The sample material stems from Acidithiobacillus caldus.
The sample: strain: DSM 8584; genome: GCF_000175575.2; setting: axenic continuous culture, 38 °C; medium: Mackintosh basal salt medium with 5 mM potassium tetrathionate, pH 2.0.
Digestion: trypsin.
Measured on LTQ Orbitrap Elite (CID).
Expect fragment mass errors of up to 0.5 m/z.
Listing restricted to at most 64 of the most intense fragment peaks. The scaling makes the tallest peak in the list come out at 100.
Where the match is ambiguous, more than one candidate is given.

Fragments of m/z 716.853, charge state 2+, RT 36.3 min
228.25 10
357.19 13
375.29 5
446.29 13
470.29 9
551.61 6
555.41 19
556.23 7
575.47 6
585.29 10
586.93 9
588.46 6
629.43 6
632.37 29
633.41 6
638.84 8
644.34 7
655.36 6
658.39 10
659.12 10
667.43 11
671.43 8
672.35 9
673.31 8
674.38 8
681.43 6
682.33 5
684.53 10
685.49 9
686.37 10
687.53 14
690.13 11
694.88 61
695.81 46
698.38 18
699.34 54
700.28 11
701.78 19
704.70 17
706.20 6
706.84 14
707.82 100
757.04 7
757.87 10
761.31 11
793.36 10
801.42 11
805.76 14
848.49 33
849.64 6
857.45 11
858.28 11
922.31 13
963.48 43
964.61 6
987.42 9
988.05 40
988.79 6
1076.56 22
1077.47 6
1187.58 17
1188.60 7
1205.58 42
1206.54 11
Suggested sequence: VQELDSEGESLAR (very high, 99%)
Explained intensity: 45% | Bonds covered: 10 of 12 | Observed mass: 1431.691 Da | Order not fixed by the main ion series: S10-L11, A12-R13
Peak labels: 228.25: b(2), 357.19: b(3), 446.29: y(4), 470.29: b(4), 575.47: y(5), 585.29: b(5), 632.37: y(6), 633.41: y(6) iso1, 644.34: a(6), 655.36: b(6)-17, 667.43: y(12)(2+), 672.35: b(6), 707.82: precursor-18(2+), 761.31: y(7), 801.42: b(7), 848.49: y(8), 849.64: y(8) iso1, 963.48: y(9), 964.61: y(9) iso1, 987.42: b(9), 1076.56: y(10), 1077.47: y(10) iso1, 1187.58: b(11), 1205.58: y(11), 1206.54: y(11) iso1